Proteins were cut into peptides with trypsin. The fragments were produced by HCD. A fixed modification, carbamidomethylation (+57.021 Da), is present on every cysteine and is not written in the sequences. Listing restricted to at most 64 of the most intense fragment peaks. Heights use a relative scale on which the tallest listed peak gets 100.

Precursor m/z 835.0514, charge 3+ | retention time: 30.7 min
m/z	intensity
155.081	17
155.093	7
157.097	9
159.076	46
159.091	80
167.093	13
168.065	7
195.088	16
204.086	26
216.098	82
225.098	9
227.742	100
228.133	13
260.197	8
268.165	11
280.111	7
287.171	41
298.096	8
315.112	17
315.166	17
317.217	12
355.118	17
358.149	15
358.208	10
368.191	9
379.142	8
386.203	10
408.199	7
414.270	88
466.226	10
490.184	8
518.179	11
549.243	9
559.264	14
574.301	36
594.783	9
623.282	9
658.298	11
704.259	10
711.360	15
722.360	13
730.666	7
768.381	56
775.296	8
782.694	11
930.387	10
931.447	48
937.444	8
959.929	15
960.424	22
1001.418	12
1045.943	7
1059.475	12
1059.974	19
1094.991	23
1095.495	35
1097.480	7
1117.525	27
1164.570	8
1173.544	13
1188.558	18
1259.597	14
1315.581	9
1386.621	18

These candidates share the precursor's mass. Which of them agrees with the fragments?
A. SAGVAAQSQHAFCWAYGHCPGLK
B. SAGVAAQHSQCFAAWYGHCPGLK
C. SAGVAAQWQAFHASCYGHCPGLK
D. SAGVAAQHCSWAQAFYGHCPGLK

B: SAGVAAQHSQCFAAWYGHCPGLK.

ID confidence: firm, 99%
Fragment ions:
m/z 155.081: internal-PG
m/z 157.097: internal-GV
m/z 159.076: b2
m/z 159.091: immonium W
m/z 167.093: internal-GH-CO
m/z 195.088: internal-GH
m/z 216.098: b3
m/z 225.098: internal-HS
m/z 228.133: internal-AGV
m/z 260.197: y2
m/z 268.165: internal-PGL
m/z 287.171: a4
m/z 298.096: internal-HC
m/z 315.112: internal-CPG
m/z 315.166: b4
m/z 317.217: y3
m/z 355.118: internal-GHC
m/z 358.149: internal-YGH
m/z 358.208: a5
m/z 368.191: b5-H2O
m/z 379.142: internal-CFA
m/z 386.203: b5
m/z 408.199: internal-AAQH
m/z 414.270: y4
m/z 466.226: y8(2+)
m/z 518.179: internal-YGHC
m/z 549.243: b11(2+)
m/z 559.264: y9(2+)
m/z 574.301: y5
m/z 594.783: y10(2+)
m/z 658.298: b13(2+)
m/z 711.360: y6
m/z 722.360: b8
m/z 768.381: y7
m/z 931.447: y8
m/z 937.444: b10
m/z 959.929: y16(2+)
m/z 960.424: y16(2+) M+1
m/z 1059.475: y18(2+)
m/z 1059.974: y18(2+) M+1
m/z 1094.991: y19(2+)
m/z 1095.495: y19(2+) M+1
m/z 1097.480: b11
m/z 1117.525: y9
m/z 1188.558: y10
m/z 1259.597: y11
m/z 1315.581: b13
m/z 1386.621: b14